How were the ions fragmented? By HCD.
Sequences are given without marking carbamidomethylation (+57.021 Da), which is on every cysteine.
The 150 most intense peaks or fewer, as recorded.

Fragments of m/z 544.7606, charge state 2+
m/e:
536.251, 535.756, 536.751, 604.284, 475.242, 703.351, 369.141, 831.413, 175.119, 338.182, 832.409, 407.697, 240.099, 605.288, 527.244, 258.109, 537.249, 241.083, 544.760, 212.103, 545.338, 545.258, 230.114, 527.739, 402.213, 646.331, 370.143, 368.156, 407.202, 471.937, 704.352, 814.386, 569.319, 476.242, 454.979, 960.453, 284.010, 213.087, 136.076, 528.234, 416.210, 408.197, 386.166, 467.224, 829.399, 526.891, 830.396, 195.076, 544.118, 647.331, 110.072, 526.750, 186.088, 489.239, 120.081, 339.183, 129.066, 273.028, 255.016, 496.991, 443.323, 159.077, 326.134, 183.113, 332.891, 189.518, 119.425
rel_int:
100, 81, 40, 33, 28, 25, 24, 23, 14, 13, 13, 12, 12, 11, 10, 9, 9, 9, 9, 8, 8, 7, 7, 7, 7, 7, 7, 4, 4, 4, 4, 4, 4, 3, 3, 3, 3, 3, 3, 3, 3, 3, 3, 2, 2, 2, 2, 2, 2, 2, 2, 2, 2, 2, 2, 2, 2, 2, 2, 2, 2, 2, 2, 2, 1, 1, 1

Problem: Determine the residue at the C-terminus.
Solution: Arginine (R).

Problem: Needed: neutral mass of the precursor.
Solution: That works out to 1087.507 Da: (m/z − 1.00728) × 2.

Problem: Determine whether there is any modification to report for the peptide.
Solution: None to report.

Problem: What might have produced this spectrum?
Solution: QEQVEHYR, high

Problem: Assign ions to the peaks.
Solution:
536.251,parent-17^2
535.756,parent-18^2
536.751,parent-17^2 isotope
604.284,y4
475.242,y3
703.351,y5
369.141,b3-17
831.413,y6
175.119,y1
338.182,y2
832.409,y6 isotope
407.697,y6-17^2
240.099,b2-18
605.288,y4 isotope
258.109,b2
537.249,parent-17^2 2nd isotope
241.083,b2-17
544.760,parent^2
545.258,parent^2 isotope
230.114,a2
370.143,b3-17 isotope
368.156,b3-18
407.202,y6-18^2
704.352,y5 isotope
814.386,y6-17
476.242,y3 isotope
960.453,y7
136.076,immonium Y
416.210,y6^2
408.197,y6-17^2 isotope
386.166,b3
467.224,b4-18
110.072,immonium H
339.183,y2 isotope

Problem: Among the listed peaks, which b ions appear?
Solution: b2 and b3.

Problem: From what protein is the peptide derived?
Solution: U2 snRNP-associated SURP motif-containing protein (U2SURP, O15042), residues 872 to 879.